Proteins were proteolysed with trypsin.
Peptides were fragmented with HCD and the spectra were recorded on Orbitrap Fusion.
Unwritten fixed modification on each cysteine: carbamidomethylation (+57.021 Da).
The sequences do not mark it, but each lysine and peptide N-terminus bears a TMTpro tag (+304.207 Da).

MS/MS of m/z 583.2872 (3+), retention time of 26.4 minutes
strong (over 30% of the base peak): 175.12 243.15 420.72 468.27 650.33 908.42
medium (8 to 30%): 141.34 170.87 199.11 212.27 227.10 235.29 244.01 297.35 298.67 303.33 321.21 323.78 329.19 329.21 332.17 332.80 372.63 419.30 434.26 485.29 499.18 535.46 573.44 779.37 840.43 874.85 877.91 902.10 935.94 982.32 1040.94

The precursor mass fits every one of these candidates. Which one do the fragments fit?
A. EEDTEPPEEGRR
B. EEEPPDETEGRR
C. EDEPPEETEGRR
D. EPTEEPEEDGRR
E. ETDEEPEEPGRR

The answer is E, ETDEEPEEPGRR. Ion types: b and y; matched: 6 for A, 2 for B, 2 for C, 2 for D and 9 for E.

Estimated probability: 99%
Peak identities:
y1 175.12
EP-CO internal 199.11
EP internal 227.10
y4(2+) 243.15
y5-H2O(2+) 298.67
y7(2+) 420.72
b1 434.26
y4-NH3 468.27
y4 485.29
b3 650.33
b4 779.37
y7 840.43
b5 908.42